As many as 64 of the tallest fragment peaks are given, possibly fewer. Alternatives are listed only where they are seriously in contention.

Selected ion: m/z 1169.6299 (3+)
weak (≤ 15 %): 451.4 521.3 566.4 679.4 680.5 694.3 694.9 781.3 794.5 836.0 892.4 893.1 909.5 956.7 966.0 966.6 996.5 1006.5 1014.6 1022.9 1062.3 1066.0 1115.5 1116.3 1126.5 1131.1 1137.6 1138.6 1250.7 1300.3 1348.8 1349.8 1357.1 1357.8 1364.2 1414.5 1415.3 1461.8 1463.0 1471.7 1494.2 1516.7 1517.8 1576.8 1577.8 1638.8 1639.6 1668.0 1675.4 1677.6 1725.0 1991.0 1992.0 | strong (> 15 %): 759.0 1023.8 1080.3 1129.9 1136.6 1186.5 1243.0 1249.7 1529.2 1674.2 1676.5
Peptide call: [TMTpro]-TDMESSK[TMTpro]EPGLFDLVIINDDLDK[TMTpro]
Reliability: confident, 99%
Other candidates: -
Chemical formula: C136[13C]21H255N29[15N]6O51S
Error: -0.1 ppm
Backbone bonds with an ion: 16 of 22
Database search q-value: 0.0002
Precursor neutral mass: 3505.868 Da
Residues whose order the peaks leave open: T1-D2, M3-E4, S5-K7, P9-G10, L11-F12
Marked peaks:
451.4  y1
521.3  b2
566.4  y2
679.4  y3
680.5  y3 isotope
694.3  b7++
759.0  b8++
781.3  b4
794.5  y4
836.0  b10++
892.4  b11++ or y5-NH3
909.5  y5
966.0  b12++
1006.5  y6-NH3
1014.6  b13-H2O++
1023.8  b13++
1080.3  b14++
1129.9  b15++
1136.6  y7
1137.6  y7 isotope
1186.5  b16++
1243.0  b17++
1249.7  y8
1250.7  y8 isotope
1348.8  y9
1357.1  b19++
1461.8  y10
1463.0  y10 isotope
1471.7  b21++
1494.2  y21++
1516.7  b8
1517.8  b8 isotope
1529.2  b22++
1576.8  y11
1577.8  y11 isotope
1991.0  y15

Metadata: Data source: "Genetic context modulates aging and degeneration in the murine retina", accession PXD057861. Sample from Mus musculus. Sample details: material: retina; mixed conditions: nine mouse strains at 4, 12 and 18 months, both sexes, plus pooled carrier channel. Enzymatic digestion was performed using trypsin. Acquisition details: instrument Orbitrap Eclipse, fragmentation CID. MS2 resolution: low (0.5 m/z tolerance).